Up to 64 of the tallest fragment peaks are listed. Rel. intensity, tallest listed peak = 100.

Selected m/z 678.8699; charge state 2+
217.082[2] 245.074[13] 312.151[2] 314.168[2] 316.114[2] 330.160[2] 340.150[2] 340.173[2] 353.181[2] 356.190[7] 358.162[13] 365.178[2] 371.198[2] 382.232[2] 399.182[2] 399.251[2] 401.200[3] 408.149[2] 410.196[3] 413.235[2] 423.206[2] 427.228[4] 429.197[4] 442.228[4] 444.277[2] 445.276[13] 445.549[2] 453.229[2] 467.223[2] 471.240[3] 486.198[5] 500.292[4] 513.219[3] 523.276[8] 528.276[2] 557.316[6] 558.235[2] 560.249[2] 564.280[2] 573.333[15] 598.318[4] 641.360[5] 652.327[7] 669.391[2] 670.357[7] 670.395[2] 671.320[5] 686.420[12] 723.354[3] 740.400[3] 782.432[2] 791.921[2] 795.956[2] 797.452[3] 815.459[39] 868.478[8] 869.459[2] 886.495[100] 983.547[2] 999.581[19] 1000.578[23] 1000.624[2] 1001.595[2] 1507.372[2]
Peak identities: y8 (886.495); y7 (815.459); y9 M+1 (1000.578); y9 (999.581); y5 (573.333); b3 (358.162); y4 (445.276); b2 (245.074); y6 (686.420); y8-H2O (868.478); p-NH3++ (670.357); IQN internal (356.190); b6 (671.320); QNLA internal (427.228); AEIQ internal (442.228); y9++ (500.292); y7-H2O (797.452); b4 (471.240); b4-H2O (453.229); a2 (217.082); b3-H2O (340.150); y8-NH3 (869.459); a3 (330.160); y6-NH3 (669.391); IAE internal (314.168); DIIA internal (413.235)
Peptide: EDIIAEIQNLAK
How sure: almost certain, 99%
PTMs: none; Chemical formula: C59H101N15O21; Mass error: -3.2 ppm; Cleavages seen: 7 of 11; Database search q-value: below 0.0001

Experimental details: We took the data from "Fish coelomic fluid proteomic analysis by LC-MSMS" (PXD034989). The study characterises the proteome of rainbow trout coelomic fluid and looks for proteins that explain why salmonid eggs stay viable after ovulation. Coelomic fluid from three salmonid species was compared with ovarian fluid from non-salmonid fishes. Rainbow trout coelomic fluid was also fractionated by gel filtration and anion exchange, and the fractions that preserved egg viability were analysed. Digestion was done with trypsin. What were the spectra measured on? timsTOF Pro.